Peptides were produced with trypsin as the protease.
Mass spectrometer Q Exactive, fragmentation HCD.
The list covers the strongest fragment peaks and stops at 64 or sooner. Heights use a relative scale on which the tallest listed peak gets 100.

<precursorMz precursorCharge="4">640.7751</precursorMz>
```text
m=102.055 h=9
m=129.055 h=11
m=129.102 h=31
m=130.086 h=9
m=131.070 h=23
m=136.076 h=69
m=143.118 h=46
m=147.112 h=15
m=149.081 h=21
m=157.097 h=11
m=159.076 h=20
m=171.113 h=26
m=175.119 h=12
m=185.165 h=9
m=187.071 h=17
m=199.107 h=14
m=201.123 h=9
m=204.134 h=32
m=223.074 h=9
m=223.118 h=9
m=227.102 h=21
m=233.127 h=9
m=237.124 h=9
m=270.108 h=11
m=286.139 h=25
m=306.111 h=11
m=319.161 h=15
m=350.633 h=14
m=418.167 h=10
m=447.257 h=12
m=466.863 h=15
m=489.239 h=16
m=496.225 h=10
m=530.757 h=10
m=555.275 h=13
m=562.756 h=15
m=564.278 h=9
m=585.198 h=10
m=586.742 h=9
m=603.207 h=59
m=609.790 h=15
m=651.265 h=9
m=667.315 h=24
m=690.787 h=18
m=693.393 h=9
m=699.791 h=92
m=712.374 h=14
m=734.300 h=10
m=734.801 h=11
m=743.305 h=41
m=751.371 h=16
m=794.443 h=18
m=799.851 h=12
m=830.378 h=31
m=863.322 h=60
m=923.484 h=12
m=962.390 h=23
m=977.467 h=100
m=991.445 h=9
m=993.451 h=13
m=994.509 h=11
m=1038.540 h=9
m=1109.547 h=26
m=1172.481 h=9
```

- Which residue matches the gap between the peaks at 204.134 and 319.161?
  The residue matching the gap of 115.027 is aspartate (D), residue mass 115.027.

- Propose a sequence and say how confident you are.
  PEM[Oxidation]NDPYVLSPEDDDDHQKDGK
Est. probability: 99%
Could also be: n/a

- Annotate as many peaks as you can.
  immonium E at 102.055, y1-18 at 129.102, y1-17 at 130.086, immonium Y at 136.076, y1 at 147.112, a2 at 199.107, internal LS at 201.123, y2 at 204.134, b2 at 227.102, y3 at 319.161, y4 at 447.257, y12(3+) at 466.863, b5-18 at 585.198, y10(2+) at 586.742, b5 at 603.207, y11(2+) at 651.265, y12-18(2+) at 690.787, y12(2+) at 699.791, y6 at 712.374, y13-18(2+) at 734.300, y13-17(2+) at 734.801, y13(2+) at 743.305, y14(2+) at 799.851, b7 at 863.322, b8 at 962.390, y10 at 1172.481